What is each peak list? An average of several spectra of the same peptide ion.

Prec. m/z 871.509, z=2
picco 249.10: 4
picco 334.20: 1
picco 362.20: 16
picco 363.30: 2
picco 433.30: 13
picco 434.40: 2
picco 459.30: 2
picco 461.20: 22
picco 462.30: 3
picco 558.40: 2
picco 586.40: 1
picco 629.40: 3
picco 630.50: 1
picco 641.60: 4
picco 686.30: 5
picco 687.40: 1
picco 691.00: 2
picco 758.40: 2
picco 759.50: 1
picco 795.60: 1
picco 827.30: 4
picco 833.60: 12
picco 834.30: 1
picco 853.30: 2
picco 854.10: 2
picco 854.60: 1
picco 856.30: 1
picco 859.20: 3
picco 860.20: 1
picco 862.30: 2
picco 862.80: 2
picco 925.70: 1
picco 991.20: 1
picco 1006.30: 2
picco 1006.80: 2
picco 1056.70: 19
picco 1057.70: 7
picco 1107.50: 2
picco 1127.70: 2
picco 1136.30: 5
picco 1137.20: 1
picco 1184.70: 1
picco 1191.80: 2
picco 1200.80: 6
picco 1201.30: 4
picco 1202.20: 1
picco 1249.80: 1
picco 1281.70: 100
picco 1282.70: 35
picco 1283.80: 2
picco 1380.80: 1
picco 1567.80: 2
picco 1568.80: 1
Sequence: Q(pyro)HLVPGAPFLLQALVR
Confidence in the match: high, 99%
PTMs: cyclisation to pyroglutamate on Q1
Bond coverage: 4 of 15
Source protein: Complement C4 (C4, P08649)
Protein positions: 374-389
Residues the ladder does not order: Q1-H2, P5-A7, P8-R16
Fragment annotation: 1281.70: y12+, 1282.70: y12+ iso1, 461.20: b4+, 1056.70: y9+, 362.20: b3+, 433.30: a4+, 1057.70: y9+ iso1, 686.30: b7+, 249.10: b2+, 641.60: y12++, 462.30: b4+ iso1, 363.30: b3+ iso1, 687.40: b7+ iso1

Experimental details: organism=Rattus norvegicus. Ions fragmented via CID. Fragment masses are of low resolution, good to about 0.5 m/z.